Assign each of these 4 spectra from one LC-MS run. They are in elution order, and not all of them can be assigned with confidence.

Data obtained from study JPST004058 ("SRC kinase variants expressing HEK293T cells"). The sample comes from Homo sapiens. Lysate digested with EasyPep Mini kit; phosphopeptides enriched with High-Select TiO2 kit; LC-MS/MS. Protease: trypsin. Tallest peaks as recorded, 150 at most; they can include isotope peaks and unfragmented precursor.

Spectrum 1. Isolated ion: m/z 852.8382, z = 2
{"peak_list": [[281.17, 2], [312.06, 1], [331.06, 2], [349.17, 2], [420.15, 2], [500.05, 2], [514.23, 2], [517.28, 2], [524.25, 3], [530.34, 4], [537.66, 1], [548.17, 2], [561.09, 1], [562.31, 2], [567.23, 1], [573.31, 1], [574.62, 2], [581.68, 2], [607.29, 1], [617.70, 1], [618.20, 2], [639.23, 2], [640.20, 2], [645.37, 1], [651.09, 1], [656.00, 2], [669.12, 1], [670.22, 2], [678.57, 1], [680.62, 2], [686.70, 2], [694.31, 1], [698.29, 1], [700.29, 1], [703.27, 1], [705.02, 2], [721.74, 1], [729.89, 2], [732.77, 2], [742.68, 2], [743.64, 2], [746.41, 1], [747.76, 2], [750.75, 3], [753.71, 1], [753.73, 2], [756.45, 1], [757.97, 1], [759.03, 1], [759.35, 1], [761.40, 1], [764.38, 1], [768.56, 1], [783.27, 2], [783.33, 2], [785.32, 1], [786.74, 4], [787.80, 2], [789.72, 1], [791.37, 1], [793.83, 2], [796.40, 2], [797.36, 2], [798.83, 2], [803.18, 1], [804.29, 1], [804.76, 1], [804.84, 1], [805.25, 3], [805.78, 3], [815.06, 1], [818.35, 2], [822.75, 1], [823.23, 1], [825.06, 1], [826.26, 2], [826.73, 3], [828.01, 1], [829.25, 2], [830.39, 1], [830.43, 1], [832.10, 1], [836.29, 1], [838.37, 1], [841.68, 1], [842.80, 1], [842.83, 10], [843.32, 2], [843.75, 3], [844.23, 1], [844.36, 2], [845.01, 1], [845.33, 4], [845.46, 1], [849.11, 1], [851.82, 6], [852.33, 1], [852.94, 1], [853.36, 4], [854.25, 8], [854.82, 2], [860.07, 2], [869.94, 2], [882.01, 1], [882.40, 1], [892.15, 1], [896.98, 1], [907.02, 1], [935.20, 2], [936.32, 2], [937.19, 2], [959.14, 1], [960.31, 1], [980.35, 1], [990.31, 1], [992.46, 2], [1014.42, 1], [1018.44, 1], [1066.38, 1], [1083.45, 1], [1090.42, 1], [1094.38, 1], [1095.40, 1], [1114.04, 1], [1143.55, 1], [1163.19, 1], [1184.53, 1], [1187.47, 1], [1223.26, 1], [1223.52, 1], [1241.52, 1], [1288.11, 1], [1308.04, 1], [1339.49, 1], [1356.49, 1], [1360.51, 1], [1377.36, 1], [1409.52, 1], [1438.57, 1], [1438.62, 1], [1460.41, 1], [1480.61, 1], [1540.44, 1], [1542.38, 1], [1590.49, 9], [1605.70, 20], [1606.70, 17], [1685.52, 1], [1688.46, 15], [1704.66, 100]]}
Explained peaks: y5 (517.28), y6 +T[+79.9663] (698.29), y7 +S (785.32), y9 +TQ (1014.42), y12 +SAS[+79.9663] (1339.49), y13 +V (1438.57), b5 (524.25), b12 (1356.49), y10-98 (1083.45), y12-98 (1241.52), b7-98 (694.31), b10-98 (1090.42), b11-98 (1187.47), parent (1704.66)
Top candidate: HEVSAS[+79.9663]TQST[+79.9663]PASSR
Estimated confidence: low
Competing matches: HEVSASTQS[+79.9663]T[+79.9663]PASSR - very low; HEVSAST[+79.9663]QST[+79.9663]PASSR - very low; HEVSAS[+79.9663]TQS[+79.9663]TPASSR - very low
These differ only in where the modification sits.

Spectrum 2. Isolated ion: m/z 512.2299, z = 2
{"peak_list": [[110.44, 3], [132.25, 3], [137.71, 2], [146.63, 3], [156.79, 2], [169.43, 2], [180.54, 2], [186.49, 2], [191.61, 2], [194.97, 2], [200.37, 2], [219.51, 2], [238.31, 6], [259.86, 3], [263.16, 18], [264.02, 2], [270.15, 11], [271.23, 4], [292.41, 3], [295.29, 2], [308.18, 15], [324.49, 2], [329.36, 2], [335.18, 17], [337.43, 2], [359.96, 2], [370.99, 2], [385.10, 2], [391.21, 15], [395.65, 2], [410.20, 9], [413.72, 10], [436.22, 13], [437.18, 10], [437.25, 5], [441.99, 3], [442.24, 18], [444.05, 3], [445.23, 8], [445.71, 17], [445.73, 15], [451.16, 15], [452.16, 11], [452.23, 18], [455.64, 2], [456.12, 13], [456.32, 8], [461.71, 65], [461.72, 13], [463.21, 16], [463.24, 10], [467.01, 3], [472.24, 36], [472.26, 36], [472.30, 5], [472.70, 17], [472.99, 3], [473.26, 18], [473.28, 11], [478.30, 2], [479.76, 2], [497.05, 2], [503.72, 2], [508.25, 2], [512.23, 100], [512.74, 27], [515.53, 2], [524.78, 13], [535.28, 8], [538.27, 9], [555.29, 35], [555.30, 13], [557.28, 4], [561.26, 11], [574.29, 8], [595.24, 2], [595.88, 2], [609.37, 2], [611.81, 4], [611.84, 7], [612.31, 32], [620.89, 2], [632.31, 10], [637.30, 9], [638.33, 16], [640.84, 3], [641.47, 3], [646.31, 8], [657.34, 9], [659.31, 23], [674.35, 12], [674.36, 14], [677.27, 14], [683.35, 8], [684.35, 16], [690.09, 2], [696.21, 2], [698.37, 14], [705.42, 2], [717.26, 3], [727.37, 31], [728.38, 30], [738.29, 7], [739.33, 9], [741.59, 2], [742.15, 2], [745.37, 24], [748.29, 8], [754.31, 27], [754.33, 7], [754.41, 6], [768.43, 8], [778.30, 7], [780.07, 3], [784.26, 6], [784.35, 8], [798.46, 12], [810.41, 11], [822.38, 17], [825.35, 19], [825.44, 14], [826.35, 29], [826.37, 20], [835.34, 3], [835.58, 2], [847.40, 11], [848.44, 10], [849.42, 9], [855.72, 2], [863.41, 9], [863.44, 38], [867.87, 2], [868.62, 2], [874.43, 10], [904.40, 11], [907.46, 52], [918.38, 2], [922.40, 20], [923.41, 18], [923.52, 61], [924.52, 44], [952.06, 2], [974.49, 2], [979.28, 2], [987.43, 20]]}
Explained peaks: y4 (472.24), y6 +TT[+79.9663] (754.31), y7 +A (825.35), y8 +P (922.40), y8^2 (461.71), b3 +TPA (270.15), b7 (778.30), y5-98 (555.29), y7-98 (727.37), y8-18 (904.40), parent-98^2 (463.24), parent-17^2 (503.72), parent^2 (512.23), parent^2 iso1 (512.74), y8 iso1 (923.41)
Top candidate: TPATT[+79.9663]PEAR
Estimated confidence: fairly high
Competing matches: none found

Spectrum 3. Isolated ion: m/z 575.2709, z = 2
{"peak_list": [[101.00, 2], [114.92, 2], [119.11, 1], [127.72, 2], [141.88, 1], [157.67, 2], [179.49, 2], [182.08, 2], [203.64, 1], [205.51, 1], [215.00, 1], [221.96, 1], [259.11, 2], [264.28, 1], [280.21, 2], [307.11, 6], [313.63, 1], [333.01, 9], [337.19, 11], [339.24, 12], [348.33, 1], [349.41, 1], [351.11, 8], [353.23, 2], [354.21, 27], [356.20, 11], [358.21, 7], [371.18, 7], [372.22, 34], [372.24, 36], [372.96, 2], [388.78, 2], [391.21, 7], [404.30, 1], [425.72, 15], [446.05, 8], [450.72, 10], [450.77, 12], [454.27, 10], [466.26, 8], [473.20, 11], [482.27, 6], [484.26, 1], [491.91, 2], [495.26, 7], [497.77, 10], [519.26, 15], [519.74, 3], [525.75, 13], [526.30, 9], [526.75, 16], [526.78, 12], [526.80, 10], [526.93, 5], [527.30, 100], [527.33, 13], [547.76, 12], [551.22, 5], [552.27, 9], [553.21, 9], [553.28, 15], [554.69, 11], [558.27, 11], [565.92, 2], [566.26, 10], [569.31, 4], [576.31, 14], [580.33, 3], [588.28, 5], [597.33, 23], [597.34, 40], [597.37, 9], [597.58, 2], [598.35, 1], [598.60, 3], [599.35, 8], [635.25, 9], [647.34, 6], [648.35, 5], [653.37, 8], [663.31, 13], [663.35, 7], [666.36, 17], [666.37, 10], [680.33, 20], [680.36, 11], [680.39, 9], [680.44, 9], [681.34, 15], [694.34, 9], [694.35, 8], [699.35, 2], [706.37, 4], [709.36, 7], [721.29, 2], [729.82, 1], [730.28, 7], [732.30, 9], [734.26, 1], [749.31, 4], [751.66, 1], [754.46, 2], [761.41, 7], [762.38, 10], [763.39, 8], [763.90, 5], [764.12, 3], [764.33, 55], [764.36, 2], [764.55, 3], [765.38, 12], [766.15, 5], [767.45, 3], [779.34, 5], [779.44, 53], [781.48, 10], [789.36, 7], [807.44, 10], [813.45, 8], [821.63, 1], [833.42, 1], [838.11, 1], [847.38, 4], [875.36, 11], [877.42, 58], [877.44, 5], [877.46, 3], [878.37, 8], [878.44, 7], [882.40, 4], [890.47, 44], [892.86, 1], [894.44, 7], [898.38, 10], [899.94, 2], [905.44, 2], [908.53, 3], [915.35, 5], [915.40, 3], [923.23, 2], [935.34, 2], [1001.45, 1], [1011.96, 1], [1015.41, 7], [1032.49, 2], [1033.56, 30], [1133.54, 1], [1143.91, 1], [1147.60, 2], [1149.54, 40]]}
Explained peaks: y3 +PQK (372.22), y5 +PQ (597.34), y6 +S[+79.9663] (764.33), y7 +L (877.42), b5 (553.21), b8 +PQP (875.36), y3-18 (354.21), y6-98 (666.36), y7-98 (779.44), y9-98^2 (497.77), b7-98 (680.33), b9-98 (905.44), a8 (847.38), parent-18^2 (566.26), parent (1149.54), y5 iso1 (598.35)
Top candidate: GSQLS[+79.9663]PQPQK
Estimated confidence: high
Competing matches: none found

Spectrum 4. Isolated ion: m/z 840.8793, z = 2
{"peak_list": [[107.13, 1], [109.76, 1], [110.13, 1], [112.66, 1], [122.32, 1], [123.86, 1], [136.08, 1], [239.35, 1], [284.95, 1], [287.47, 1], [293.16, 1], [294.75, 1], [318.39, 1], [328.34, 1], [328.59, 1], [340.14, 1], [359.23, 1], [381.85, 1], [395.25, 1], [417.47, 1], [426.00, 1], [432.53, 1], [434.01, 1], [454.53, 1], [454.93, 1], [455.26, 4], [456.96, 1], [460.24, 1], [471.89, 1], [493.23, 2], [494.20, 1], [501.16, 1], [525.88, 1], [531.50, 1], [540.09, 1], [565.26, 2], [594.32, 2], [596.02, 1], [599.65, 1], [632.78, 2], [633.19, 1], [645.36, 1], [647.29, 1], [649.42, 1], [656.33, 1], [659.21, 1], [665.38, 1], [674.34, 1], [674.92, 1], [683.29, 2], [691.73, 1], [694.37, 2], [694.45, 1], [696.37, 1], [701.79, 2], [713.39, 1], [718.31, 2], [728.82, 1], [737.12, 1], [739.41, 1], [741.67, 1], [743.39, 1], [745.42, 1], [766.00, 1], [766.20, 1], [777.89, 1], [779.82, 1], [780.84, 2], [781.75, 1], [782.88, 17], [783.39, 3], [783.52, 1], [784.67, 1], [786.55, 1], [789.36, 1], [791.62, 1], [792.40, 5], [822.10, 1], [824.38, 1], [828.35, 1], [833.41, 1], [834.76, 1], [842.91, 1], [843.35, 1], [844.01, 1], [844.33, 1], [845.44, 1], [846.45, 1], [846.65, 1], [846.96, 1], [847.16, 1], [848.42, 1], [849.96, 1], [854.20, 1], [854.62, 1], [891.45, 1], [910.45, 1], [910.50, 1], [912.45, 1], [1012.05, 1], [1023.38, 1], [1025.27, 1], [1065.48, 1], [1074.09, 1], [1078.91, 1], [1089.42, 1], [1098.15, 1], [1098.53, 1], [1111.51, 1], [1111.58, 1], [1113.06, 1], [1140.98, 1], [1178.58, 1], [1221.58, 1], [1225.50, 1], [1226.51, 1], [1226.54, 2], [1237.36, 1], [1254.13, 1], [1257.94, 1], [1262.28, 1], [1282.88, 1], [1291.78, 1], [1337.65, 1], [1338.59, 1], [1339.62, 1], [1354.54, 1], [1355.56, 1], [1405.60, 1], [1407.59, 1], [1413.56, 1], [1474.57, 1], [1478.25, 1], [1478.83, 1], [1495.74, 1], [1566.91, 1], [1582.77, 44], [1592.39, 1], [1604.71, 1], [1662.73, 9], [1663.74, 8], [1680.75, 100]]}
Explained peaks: y9 (1089.42), y10 +H (1226.51), y11 +Q (1354.54), b4 (455.26), b12 (1405.60), y6-98 (674.34), y7-98 (789.36), y12-18^2 (718.31), b8-18 (891.45), b10-98 (1065.48), b11-98 (1178.58), parent (1680.75)
Top candidate: NIVQHTTDS[+79.9663]SLEEK
Estimated confidence: very low
Competing matches: NIVQHTTDSS[+79.9663]LEEK - very low; NIVQHT[+79.9663]TDSSLEEK - very low; NIVQHTT[+79.9663]DSSLEEK - very low
These differ only in where the modification sits.